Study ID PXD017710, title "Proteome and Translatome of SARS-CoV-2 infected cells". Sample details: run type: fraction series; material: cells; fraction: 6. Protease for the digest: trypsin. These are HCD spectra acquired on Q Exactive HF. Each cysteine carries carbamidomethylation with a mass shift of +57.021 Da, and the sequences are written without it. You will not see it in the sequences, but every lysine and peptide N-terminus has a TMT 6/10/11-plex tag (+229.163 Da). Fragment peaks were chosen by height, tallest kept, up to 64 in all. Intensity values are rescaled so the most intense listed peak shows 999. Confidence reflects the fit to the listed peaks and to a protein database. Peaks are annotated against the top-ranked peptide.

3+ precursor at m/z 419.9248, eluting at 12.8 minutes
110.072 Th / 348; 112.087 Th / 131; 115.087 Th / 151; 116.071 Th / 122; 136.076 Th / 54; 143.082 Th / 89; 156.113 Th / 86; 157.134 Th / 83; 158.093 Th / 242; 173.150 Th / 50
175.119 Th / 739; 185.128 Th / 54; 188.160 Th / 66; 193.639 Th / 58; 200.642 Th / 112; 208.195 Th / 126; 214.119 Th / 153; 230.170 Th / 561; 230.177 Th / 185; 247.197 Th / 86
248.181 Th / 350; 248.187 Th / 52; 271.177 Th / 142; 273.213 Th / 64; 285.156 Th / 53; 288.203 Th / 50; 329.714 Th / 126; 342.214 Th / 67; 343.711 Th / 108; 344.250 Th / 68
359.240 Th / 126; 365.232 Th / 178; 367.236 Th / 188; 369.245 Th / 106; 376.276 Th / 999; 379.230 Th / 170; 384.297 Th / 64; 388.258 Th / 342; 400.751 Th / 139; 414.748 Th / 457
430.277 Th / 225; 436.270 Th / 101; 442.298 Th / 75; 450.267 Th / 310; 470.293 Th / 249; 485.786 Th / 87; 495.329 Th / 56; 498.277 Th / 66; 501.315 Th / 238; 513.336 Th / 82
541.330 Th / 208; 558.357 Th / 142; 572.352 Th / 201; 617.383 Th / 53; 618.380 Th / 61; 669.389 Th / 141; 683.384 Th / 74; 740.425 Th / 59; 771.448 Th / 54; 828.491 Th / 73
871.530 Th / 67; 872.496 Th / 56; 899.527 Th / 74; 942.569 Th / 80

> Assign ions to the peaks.
112.087 R-NH3 immonium; 115.087 int(AA-CO); 143.082 int(AA); 157.134 int(AL-CO); 158.093 y1-NH3; 175.119 y1; 185.128 int(AL); 193.639 b1 2+; 214.119 int(AAA); 230.170 tag ion; 271.177 y2-NH3; 285.156 int(AAAA); 288.203 y2; 342.214 y3-NH3; 343.711 b4 2+; 359.240 y3; 379.230 b5 2+; 414.748 b6 2+; 430.277 y4; 450.267 b7 2+; 470.293 b2-NH3; 485.786 b8 2+; 501.315 y5; 541.330 b3-NH3; 558.357 b3; 572.352 y6; 669.389 b4-NH3; 683.384 y7-NH3; 740.425 b5-NH3; 771.448 y8; 828.491 b6; 871.530 a7; 872.496 y9; 899.527 b7

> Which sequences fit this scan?
RTAQAAAALR [99%]